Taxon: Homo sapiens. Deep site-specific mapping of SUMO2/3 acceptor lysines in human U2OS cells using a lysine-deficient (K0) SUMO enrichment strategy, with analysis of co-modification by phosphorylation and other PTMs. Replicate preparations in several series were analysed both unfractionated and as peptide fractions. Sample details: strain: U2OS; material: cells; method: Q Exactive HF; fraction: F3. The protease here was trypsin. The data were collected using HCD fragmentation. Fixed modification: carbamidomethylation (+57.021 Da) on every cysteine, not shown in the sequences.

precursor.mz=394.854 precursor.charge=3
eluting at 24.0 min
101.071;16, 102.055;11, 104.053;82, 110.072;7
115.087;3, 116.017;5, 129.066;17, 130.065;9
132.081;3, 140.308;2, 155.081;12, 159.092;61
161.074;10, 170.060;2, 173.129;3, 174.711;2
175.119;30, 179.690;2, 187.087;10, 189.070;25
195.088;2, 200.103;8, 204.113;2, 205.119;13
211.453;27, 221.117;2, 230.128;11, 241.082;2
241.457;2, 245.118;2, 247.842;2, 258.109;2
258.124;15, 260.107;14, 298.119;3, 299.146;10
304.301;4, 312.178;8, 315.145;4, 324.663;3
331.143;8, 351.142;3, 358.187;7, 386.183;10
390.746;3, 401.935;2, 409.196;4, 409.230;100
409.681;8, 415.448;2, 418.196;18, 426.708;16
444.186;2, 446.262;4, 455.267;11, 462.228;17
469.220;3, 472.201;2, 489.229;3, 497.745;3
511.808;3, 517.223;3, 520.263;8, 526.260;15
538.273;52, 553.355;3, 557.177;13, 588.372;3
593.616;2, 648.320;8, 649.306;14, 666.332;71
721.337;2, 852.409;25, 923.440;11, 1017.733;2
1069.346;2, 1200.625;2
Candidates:
* MGAAWQEPHR | 99%
Monoisotopic mass: 1181.5400 Da; Share of listed intensity explained: 79%; Backbone bonds with an ion: 9 of 9; Protein match: Zinc finger protein 324B (ZNF324B, Q6AW86); Protein positions: 224-233; Taxon: Homo sapiens; Order taken from the database: none
Fragment matches: y1 +R = 175.12; y2 +H = 312.18; y3 +P = 409.23; y3²⁺ = 205.12; y4 +E = 538.27; y5 +Q = 666.33; y6 +W = 852.41; y6²⁺ = 426.71; y7 +A = 923.44; y7²⁺ = 462.23; y8²⁺ +A = 497.75; y9²⁺ +G = 526.26; b2 +MG = 189.07; b3 +A = 260.11; b4 +A = 331.14; b5 +W = 517.22; y4-H2O = 520.26; y5-H2O = 648.32; y5-NH3 = 649.31; y5-H2O²⁺ = 324.66; y6-NH3²⁺ = 418.20; y8-NH3²⁺ = 489.23; a2 = 161.07; GA internal = 129.07; GAA internal = 200.10; AW-CO internal = 230.13; QE internal = 258.11; AW internal = 258.12; WQ internal = 315.15; AWQ internal = 386.18; WQE internal = 444.19; Q immonium = 101.07; E immonium = 102.06; M immonium = 104.05; H immonium = 110.07; W immonium = 159.09